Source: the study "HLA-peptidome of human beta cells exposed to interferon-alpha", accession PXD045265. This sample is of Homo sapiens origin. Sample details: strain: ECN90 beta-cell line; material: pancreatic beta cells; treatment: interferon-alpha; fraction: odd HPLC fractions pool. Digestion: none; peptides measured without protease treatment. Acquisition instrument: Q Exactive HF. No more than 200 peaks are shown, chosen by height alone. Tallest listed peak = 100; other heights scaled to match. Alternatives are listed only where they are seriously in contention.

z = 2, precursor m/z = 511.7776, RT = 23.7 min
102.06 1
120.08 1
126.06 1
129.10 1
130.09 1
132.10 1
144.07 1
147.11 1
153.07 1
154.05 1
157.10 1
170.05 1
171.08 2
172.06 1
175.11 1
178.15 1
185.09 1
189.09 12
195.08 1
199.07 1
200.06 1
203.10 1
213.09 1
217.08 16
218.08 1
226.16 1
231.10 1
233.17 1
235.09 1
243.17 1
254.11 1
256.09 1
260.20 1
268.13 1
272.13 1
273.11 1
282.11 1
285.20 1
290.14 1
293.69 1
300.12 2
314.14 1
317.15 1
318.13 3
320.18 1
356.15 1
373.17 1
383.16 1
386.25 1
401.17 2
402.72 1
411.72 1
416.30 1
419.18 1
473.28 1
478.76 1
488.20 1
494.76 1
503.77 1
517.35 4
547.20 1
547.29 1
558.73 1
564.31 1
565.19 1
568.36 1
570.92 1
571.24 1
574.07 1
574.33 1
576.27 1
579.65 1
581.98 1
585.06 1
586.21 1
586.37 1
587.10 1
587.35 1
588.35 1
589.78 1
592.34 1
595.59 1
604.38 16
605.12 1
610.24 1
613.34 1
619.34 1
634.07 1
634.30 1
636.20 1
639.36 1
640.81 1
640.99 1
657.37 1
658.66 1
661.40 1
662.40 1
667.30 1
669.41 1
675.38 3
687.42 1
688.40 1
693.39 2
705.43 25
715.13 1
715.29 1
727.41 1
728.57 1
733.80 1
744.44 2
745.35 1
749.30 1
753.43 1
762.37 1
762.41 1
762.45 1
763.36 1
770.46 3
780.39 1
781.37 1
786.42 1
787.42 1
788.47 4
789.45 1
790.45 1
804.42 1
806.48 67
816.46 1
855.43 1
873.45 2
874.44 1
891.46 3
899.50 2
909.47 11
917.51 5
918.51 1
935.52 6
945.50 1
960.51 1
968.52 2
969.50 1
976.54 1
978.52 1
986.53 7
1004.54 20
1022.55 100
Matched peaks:
y1 +I	132.10
y2 +K	260.20
y3 +R	416.30
y4 +T	517.35
y5 +S	604.38
y6 +T	705.43
y7 +T	806.48
y8 +E	935.52
b2 +SE	217.08
b3 +T	318.13
b4 +T	419.18
b7 +STR	763.36
b8 +K	891.46
y2-NH3	243.17
y5-H2O	586.37
y5-NH3	587.35
y5-H2O²⁺	293.69
y6-H2O	687.42
y6-NH3	688.40
y7-H2O	788.47
y7-NH3	789.45
y8-H2O	917.51
b2-H2O	199.07
b3-H2O	300.12
b4-H2O	401.17
b5-H2O	488.20
b7-H2O	745.35
b8-H2O	873.45
a2	189.09
a3	290.14
precursor	1022.55
internal TT-CO	175.11
internal TT-H2O	185.09
internal TT	203.10
internal ET-H2O	213.09
internal ET	231.10
internal RK	285.20
internal TRK	386.25
internal STRK	473.28
E immonium	102.06
y5-NH3+i	588.35
y7-NH3+i	790.45
y8-H2O+i	918.51
Best candidate: SETTSTRKI (near certain, 99%)
PTMs: none
Elemental formula: C41H75N13O17
Theoretical neutral mass: 1021.5404 Da
Error: +0.3 ppm
Bond coverage: 8 of 8
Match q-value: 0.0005
Protein's organism: Homo sapiens
Precursor neutral mass: 1021.541 Da